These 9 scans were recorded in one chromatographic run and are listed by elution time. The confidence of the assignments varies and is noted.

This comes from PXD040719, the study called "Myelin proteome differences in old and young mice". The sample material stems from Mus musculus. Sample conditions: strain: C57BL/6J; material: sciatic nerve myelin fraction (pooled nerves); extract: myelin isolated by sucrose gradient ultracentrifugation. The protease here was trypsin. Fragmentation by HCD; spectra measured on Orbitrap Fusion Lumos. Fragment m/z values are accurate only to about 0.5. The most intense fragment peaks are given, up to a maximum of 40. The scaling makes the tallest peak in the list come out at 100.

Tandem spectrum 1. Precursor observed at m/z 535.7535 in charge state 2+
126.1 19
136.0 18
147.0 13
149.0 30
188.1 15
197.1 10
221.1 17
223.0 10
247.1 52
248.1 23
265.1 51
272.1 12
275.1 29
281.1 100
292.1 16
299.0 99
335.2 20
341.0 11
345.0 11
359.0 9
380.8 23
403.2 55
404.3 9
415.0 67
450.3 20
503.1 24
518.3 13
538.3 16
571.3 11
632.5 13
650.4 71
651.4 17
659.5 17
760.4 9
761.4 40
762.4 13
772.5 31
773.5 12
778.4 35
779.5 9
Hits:
1) EYQLSDSTK [98%]
Theoretical neutral mass: 1069.4928 Da | Intensity explained: 41% | Cleavages seen: 6 of 8 | Neutral mass: 1069.492 Da | Order not shown by the fragments: E1-Y2, L4-S5
Peak annotations:
m/z 136.0: imm Y
m/z 147.0: y1
m/z 248.1: y2
m/z 265.1: a2
m/z 275.1: b2-H2O
m/z 335.2: y3
m/z 403.2: b3-H2O
m/z 404.3: b3-H2O isotope
m/z 450.3: y4
m/z 650.4: y6
m/z 651.4: y6 isotope
m/z 760.4: y7-H2O
m/z 761.4: y7-NH3
m/z 762.4: y7-NH3 isotope
m/z 778.4: y7
m/z 779.5: y7 isotope

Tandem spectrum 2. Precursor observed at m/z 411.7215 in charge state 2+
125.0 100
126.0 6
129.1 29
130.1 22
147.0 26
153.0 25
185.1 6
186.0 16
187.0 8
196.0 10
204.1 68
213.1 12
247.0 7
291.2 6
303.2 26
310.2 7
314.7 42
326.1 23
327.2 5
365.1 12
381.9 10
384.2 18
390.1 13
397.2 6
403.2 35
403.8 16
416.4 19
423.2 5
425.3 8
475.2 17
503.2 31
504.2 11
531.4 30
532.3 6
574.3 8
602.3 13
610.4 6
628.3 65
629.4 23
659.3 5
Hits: unknown
Neutral mass: 821.428 Da

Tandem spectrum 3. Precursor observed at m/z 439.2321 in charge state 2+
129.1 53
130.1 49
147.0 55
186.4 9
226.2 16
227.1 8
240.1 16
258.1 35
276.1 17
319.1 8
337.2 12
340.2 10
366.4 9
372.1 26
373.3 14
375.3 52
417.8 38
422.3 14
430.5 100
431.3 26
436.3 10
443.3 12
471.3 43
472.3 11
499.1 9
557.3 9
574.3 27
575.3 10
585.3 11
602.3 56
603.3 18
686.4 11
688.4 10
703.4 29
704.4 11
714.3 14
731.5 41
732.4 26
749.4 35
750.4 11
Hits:
1) QM[Oxidation]AVREK [95%]
Theoretical neutral mass: 876.4487 Da | Intensity explained: 59% | Cleavages seen: 3 of 6 | Neutral mass: 876.450 Da | Order not shown by the fragments: A3-E6
Peak annotations:
m/z 129.1: y1-H2O
m/z 147.0: y1
m/z 258.1: b2-H2O
m/z 276.1: b2 or y2
m/z 319.1: a3
m/z 366.4: b6++ or y6-H2O++
m/z 375.3: y6++
m/z 430.5: precursor-H2O++
m/z 574.3: a5
m/z 585.3: b5-NH3 or y5-NH3
m/z 602.3: y5
m/z 603.3: y5 isotope
m/z 703.4: a6
m/z 714.3: b6-NH3
m/z 731.5: b6
m/z 749.4: y6
m/z 750.4: y6 isotope

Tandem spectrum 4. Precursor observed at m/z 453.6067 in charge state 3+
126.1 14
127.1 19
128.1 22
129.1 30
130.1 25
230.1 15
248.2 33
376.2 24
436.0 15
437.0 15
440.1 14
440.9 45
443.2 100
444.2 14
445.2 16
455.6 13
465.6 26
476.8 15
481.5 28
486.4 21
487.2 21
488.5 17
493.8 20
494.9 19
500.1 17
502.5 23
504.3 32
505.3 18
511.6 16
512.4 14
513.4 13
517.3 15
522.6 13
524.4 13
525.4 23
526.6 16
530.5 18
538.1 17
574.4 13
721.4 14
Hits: unidentified
Neutral mass: 1357.798 Da

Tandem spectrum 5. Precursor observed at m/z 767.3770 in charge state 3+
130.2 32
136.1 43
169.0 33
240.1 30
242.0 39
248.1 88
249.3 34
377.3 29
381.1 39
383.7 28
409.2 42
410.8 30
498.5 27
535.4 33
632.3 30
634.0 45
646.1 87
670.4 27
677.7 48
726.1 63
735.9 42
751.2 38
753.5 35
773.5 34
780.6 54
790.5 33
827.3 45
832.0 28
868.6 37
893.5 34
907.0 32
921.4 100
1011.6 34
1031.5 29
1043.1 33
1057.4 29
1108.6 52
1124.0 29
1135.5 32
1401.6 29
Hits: no peptide assigned
Neutral mass: 2299.109 Da

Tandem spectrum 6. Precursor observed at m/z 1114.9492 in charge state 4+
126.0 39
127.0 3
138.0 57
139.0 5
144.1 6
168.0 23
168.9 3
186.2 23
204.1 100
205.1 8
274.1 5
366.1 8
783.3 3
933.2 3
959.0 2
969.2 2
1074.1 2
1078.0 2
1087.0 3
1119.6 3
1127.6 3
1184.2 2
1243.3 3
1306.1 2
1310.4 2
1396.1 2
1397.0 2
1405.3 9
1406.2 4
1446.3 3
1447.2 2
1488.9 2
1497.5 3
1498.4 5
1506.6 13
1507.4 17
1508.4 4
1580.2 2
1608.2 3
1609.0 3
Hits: none found
Neutral mass: 4455.768 Da

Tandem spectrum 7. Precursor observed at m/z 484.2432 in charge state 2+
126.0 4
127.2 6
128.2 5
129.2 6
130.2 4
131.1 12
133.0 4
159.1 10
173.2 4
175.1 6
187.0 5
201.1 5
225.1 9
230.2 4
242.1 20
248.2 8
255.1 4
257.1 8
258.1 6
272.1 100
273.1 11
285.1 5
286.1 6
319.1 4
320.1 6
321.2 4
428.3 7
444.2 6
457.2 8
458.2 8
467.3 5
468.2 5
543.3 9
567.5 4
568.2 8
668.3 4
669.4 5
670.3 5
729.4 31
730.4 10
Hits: unknown
Neutral mass: 966.472 Da

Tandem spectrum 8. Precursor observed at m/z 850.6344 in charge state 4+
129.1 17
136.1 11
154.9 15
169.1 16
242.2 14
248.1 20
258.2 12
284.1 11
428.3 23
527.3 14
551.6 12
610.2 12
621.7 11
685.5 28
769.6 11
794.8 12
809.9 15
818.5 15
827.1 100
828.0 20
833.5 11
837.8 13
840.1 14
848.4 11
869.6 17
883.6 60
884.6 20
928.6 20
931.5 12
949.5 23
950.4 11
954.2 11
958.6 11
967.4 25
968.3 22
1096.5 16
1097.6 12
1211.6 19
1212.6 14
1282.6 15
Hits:
1) AHCLSEVEHDTM[Oxidation]PADLPAIAADFVEDQEVCK [90%]
Theoretical neutral mass: 3398.5105 Da | Intensity explained: 54% | Cleavages seen: 8 of 30 | Neutral mass: 3398.508 Da | Order not shown by the fragments: A1-E8, H9-M12, P13-D15, P17-A20, V24-K31
Peak annotations:
m/z 129.1: y1-H2O
m/z 284.1: a3
m/z 685.5: b12++
m/z 769.6: b14++ or y14++
m/z 827.1: b15++
m/z 869.6: b8
m/z 883.6: b16++
m/z 931.5: y8-H2O
m/z 949.5: y8
m/z 950.4: y8 isotope
m/z 958.6: b18-H2O++ or y18-H2O++
m/z 967.4: y18++ or b18++
m/z 1096.5: y9
m/z 1097.6: y9 isotope
m/z 1211.6: y10
m/z 1212.6: y10 isotope
m/z 1282.6: y11

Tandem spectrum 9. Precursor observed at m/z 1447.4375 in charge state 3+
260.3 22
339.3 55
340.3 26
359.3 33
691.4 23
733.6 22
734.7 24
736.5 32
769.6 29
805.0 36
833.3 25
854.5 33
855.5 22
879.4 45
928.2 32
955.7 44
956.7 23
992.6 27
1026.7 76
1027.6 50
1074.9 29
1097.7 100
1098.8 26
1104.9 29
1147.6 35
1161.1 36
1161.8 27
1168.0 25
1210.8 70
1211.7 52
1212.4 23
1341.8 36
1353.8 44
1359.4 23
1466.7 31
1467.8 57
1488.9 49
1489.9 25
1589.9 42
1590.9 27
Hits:
1) TAEFQMTFHLFIAAFVGAAATLVSLLTFMIAATYNFAVLK [90%]
Theoretical neutral mass: 4339.2829 Da | Intensity explained: 64% | Cleavages seen: 15 of 39 | Neutral mass: 4339.291 Da | Order not shown by the fragments: T1-F11, F15-V16, G17-L26, Y34-A37, L39-K40
Peak annotations:
m/z 260.3: y2
m/z 359.3: y3
m/z 691.4: b6-NH3 or y6
m/z 769.6: b13++
m/z 805.0: b14++
m/z 854.5: y7
m/z 855.5: y7 isotope
m/z 928.2: b16++
m/z 955.7: y8
m/z 1026.7: y9
m/z 1027.6: y9 isotope
m/z 1097.7: y10
m/z 1098.8: y10 isotope
m/z 1104.9: b21-H2O++
m/z 1210.8: y11
m/z 1211.7: y11 isotope
m/z 1341.8: y12
m/z 1353.8: b11
m/z 1466.7: b12
m/z 1488.9: y13
m/z 1489.9: y13 isotope
m/z 1589.9: y14
m/z 1590.9: y14 isotope